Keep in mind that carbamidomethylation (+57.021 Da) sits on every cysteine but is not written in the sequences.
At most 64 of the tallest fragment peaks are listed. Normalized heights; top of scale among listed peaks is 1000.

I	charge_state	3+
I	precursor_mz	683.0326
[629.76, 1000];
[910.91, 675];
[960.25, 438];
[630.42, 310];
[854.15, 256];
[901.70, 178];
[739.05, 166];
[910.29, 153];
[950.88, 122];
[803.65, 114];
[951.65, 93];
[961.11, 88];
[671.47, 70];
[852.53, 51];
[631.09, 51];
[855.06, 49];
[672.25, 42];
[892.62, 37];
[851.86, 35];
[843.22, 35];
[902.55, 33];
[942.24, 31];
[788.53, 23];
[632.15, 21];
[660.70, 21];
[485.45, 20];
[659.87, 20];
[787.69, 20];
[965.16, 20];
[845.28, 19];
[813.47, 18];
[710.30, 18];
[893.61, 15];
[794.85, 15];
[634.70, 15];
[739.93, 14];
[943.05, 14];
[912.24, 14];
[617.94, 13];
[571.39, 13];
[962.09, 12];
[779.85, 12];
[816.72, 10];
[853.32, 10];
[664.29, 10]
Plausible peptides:
1) KVLTEGTGYERPNEGAVVK [0.99]
Mods: none
Calculated mass: 2046.0746 Da
Precursor mass error: +0.7 ppm
Matched intensity: 46%
Bonds covered: 8 of 18
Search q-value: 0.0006
Precursor neutral mass: 2046.076 Da
Stretches of unproven order: G6-T7, G8-E10, R11-A16, V17-K19
Assigned peaks: 485.45 [y9++], 659.87 [y12++], 739.05 [y14++], 803.65 [y15++], 851.86 [b16++], 854.15 [y16++], 901.70 [b17++ or y17-H2O++], 910.91 [y17++], 950.88 [b18++ or y18-H2O++], 960.25 [y18++]

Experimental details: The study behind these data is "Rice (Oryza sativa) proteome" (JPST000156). In terms of species, the sample is from Oryza sativa. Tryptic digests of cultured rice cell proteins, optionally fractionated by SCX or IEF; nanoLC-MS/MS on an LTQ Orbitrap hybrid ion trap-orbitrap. Conditions of this sample: material: undifferentiated cultured cells; extract: tryptic digest; fraction: IEF fraction 4. The protease used was trypsin. Measurements were performed with LTQ Orbitrap as the instrument. Fragment tolerance: 0.5 m/z.